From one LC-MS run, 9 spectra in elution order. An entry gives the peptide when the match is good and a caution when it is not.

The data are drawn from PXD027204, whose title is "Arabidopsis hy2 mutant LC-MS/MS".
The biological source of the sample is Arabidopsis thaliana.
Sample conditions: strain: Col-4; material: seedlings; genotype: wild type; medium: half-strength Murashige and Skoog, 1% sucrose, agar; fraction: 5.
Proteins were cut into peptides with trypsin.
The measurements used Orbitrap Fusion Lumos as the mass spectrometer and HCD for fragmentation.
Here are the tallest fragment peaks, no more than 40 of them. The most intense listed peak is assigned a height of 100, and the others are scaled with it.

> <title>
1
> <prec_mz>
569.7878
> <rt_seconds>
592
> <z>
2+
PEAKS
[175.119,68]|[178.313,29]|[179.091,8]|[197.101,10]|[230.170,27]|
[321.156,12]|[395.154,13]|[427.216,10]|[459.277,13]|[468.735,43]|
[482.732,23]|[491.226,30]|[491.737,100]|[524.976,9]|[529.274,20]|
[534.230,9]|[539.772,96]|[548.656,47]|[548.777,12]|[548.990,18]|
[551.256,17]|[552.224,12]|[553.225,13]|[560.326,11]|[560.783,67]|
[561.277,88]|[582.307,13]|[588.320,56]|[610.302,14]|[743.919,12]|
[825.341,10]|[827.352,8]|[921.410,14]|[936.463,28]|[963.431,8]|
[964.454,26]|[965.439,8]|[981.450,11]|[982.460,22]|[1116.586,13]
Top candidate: (+229.16)-SAAEPQER + a sodium ion in place of a proton (+21.982 Da) (site open)
Confidence in the match: 35%
Lower-ranked matches: none found
Peak assignments:
precursor-NH3++ 561.277
y1 175.119
precursor-H2O++ 560.783
b4 588.320
a7 936.463
intact tag 230.170
b7 964.454
y4 551.256
b3 459.277
a4 560.326
y4-NH3 534.230

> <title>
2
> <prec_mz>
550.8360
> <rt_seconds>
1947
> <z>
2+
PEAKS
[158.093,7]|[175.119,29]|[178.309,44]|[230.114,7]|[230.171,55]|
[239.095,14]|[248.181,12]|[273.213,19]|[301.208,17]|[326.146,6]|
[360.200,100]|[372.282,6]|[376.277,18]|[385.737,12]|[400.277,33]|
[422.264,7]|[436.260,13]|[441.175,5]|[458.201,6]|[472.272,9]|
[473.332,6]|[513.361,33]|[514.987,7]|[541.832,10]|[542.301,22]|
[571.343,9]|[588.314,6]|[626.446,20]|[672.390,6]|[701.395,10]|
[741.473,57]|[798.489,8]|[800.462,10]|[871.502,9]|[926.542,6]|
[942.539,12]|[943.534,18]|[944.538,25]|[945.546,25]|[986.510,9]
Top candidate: (+229.16)-AVIIN(+0.98)GQR
Confidence in the match: 99%
Lower-ranked matches: none found
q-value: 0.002 | Stretches of unproven order: none
Peak assignments:
y3 360.200
b5 741.473
intact tag 230.171
b2 400.277
b3 513.361
y1 175.119
b4 626.446
a1 273.213
b1 301.208
precursor-H2O++ 541.832
y7 800.462
y6 701.395
b6 798.489
y1-NH3 158.093
a2 372.282
y5 588.314
y4-NH3 458.201

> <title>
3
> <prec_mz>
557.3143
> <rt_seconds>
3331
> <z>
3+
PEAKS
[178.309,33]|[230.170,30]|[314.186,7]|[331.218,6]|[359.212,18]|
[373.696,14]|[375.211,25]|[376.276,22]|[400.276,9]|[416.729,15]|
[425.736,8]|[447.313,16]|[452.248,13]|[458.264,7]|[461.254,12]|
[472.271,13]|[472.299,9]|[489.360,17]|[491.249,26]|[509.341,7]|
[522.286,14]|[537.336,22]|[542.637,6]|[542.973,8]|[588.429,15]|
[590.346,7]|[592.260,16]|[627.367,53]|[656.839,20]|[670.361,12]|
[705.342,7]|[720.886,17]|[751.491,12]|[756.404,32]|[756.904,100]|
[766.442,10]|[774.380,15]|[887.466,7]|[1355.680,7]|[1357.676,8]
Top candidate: (+229.16)-TC(+57.02)PWLRPD(-18.01)GK(+229.16)
Confidence in the match: 85%
Lower-ranked matches: none found
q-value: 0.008 | Stretches of unproven order: P3-W4, P7-G9
Peak assignments:
y4 627.367
intact tag 230.170
b2 491.249
y1 376.276
b4 774.380
b6++ 522.286
y9++ 670.361
y5-NH3 766.442
y8++ 590.346
b5 887.466
y4++ 314.186
b1 331.218

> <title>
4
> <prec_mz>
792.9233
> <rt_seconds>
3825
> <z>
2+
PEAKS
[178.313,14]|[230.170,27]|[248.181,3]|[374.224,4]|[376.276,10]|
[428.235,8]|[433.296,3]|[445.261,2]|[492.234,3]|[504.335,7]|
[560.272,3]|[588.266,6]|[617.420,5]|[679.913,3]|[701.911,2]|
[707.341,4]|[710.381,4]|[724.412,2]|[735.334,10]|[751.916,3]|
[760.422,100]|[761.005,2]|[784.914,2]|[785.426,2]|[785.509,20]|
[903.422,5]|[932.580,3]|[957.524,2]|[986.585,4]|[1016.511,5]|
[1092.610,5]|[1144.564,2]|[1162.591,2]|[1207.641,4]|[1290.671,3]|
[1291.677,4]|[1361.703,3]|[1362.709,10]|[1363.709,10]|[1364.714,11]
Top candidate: (+229.16)-M(+15.99)DC(+57.02)FPALQK(+229.16) at M+1
Confidence in the match: 99%
Lower-ranked matches: none found
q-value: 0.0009 | Protein match: Protein transport protein SEC13 homolog B (SEC13B, O64740) | Stretches of unproven order: P5-A6
Peak assignments:
precursor-CH4SO++ 760.422
intact tag 230.170
y5 785.509
y1 376.276
b4-CH4SO 735.334
b2-CH4SO 428.235
y2 504.335
b3-CH4SO 588.266
y3 617.420
b6-CH4SO 903.422
y7 1092.610
b7-CH4SO 1016.511
y8 1207.641
y6 932.580
b2 492.234
b8-CH4SO 1144.564

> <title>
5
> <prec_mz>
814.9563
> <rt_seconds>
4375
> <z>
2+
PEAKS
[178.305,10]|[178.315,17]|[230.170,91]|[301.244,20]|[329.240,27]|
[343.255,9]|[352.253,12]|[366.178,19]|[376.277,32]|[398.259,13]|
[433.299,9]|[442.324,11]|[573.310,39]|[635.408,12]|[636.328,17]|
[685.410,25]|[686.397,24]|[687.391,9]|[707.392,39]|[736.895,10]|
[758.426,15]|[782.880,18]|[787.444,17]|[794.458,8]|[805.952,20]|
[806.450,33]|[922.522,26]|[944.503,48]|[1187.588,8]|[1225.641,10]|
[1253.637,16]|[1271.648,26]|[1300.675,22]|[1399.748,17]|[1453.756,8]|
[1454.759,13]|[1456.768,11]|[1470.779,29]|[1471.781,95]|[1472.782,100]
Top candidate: (+229.16)-VLQDGNVFEK(+229.16), carrying a sodium ion in place of a proton (+21.982 Da) at an undetermined site
Confidence in the match: 40%
Lower-ranked matches: none found
Peak assignments:
intact tag 230.170
y6 944.503
precursor-NH3++ 806.450
y1 376.277
b1 329.240
b4 685.410
y9 1300.675
a1 301.244
precursor-H2O++ 805.952
b9 1253.637
b2 442.324
a9 1225.641
y8 1187.588

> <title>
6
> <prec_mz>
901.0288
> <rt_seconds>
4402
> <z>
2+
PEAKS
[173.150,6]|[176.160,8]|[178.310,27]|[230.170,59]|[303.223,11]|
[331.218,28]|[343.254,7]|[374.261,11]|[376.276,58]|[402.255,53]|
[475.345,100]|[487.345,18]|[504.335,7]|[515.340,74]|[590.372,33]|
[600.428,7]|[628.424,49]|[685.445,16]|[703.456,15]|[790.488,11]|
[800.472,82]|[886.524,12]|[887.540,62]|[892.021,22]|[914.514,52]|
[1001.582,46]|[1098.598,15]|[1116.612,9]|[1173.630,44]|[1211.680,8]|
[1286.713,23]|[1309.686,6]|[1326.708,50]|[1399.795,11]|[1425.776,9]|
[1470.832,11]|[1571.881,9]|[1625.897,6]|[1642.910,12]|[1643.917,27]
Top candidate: (+229.16)-TALLGDNPSIDVK(+229.16)
Confidence in the match: 99%
Lower-ranked matches: none found
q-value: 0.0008 | Stretches of unproven order: none
Peak assignments:
y2 475.345
b6 800.472
b3 515.340
y6 887.540
intact tag 230.170
y1 376.276
b2 402.255
b7 914.514
b11 1326.708
b4 628.424
y7 1001.582
y9 1173.630
y3 590.372
b1 331.218
y10 1286.713
precursor-H2O++ 892.021
a3 487.345
b5 685.445
y4 703.456
b9 1098.598
a7 886.524
y5 790.488
y11 1399.795
a2 374.261
y12 1470.832
a1 303.223
b12 1425.776
y8 1116.612
b10 1211.680
a4 600.428
b11-NH3 1309.686

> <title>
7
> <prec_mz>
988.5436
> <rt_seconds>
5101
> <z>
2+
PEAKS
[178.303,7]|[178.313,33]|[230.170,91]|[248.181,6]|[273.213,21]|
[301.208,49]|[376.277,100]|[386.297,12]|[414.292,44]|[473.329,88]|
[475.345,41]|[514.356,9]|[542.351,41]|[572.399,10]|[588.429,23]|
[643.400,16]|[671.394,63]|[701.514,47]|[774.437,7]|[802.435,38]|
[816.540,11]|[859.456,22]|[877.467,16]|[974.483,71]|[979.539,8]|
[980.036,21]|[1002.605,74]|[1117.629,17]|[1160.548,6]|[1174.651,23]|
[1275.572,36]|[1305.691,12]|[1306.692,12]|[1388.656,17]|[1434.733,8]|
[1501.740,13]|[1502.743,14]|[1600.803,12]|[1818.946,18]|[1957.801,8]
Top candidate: (+229.16)-ALQEMGN(+0.98)GEDLLVK(+229.16)
Confidence in the match: 99%
Lower-ranked matches: none found
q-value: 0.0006 | Stretches of unproven order: G8-E9
Peak assignments:
y1 376.277
intact tag 230.170
y7 1002.605
b7 974.483
b4 671.394
b1 301.208
y4 701.514
b2 414.292
b3 542.351
y2 475.345
b5 802.435
b10 1275.572
y9 1174.651
y3 588.429
b6 859.456
precursor-NH3++ 980.036
a1 273.213
y8 1117.629
b11 1388.656
a4 643.400
b12 iso1 1502.743
b12 1501.740
b13 1600.803
y10 iso1 1306.692
a2 386.297
y10 1305.691
y5 816.540
a3 514.356
precursor-H2O++ 979.539
y11 1434.733
a5 774.437
b9 1160.548

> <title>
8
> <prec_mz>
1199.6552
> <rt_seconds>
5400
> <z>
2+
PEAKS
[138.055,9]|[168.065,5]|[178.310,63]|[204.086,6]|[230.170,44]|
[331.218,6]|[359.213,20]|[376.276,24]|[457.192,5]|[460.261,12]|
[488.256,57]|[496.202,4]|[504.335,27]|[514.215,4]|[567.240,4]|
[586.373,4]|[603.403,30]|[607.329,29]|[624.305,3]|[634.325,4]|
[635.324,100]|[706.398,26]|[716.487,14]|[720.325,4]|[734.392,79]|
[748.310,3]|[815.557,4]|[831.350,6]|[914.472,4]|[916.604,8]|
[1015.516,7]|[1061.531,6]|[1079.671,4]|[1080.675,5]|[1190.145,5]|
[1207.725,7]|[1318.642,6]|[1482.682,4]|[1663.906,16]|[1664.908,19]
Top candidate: (+229.16)-EEFVPTEEGAYTVIVQK(+229.16) at M+1
Confidence in the match: 99%
Lower-ranked matches: none found
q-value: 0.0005 | Stretches of unproven order: P5-E7, G9-A10
Peak assignments:
b3 635.324
b4 734.392
b2 488.256
intact tag 230.170
y3 603.403
a3 607.329
y2 504.335
a4 706.398
y1 376.276
b1 359.213
y13 iso1 1664.908
y13 1663.906
y4 716.487
a2 460.261
y6 916.604
y9 1207.725
b7 1061.531
a1 331.218
b10 1318.642
internal-PTEE 457.192
y7 iso1 1080.675
precursor-H2O++ 1190.145
y5 815.557
internal-PTEEG 514.215
y7 1079.671
y3-NH3 586.373

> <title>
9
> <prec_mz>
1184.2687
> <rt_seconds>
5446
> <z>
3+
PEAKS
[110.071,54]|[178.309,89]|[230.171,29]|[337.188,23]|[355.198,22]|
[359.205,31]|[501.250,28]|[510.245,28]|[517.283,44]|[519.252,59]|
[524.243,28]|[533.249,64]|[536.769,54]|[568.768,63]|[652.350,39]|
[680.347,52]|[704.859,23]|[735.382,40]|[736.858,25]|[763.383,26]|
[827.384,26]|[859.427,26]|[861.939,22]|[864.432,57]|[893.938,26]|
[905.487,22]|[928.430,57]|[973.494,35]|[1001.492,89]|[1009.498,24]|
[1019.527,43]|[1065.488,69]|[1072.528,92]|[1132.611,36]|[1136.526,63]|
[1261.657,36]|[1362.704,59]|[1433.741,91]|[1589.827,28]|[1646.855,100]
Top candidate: (+229.16)-SAEYM(+15.99)THAPLGSLNSVGGVATEINAVNYVSPR at M+1
Confidence in the match: 99%
Lower-ranked matches: none found
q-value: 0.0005 | Protein match: Photosystem II CP43 reaction center protein (psbC, P56778) | Stretches of unproven order: S1-E3, P9-N14, S15-V16, A25-V26, N27-V29, S30-R32
Peak assignments:
y16 1646.855
b8-CH4SO 1072.528
y13 1433.741
b7-CH4SO 1001.492
b7 1065.488
b7++ 533.249
b8++ 568.768
b8 1136.526
y12 1362.704
b6-CH4SO 864.432
b6 928.430
Imm-H 110.071
b4 680.347
b3 517.283
y9 1019.527
y6 735.382
a4 652.350
y11 1261.657
y10 1132.611
y3 359.205
intact tag 230.171
b7-H2O++ 524.243
y15 1589.827
b5 827.384
b5-CH4SO 763.383
b15-H2O++ 893.938
b14++ 859.427
b12-H2O++ 736.858
b18++ 1009.498
internal-PLGS 355.198
y8 905.487